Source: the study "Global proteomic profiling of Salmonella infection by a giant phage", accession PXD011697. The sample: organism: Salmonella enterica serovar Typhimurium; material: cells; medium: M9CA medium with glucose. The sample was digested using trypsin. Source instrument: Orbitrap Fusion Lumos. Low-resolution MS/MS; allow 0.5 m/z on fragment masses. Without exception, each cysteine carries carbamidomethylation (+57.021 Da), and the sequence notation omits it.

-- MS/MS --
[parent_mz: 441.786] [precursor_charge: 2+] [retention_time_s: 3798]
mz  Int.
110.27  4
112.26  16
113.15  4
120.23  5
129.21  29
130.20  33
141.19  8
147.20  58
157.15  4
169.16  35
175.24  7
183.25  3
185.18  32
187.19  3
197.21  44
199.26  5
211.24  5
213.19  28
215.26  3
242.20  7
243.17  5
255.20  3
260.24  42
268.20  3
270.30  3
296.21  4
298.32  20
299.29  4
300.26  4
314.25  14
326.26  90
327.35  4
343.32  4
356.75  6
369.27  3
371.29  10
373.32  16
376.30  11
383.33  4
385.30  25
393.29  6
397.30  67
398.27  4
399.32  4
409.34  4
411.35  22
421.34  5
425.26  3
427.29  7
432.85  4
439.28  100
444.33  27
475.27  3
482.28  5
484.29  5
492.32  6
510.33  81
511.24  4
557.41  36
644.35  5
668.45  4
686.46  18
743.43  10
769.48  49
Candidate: (+26.02)-LGELAIIK
Posterior probability: 0.85
Competing matches: anything else (prob. 0.15)
Calculated mass: 881.5586 Da
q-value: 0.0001
Order taken from the database: none
Labelled peaks: 112.26 = a1, 129.21 = y1-H2O, 147.20 = y1, 169.16 = a2, 197.21 = b2, 242.20 = y2-H2O, 260.24 = y2, 298.32 = a3, 326.26 = b3, 373.32 = y3, 421.34 = b4-H2O, 427.29 = y4-NH3, 432.85 = precursor-H2O++, 439.28 = b4, 444.33 = y4, 482.28 = a5, 492.32 = b5-H2O, 510.33 = b5, 511.24 = b5 iso1, 557.41 = y5, 668.45 = y6-H2O, 686.46 = y6, 743.43 = y7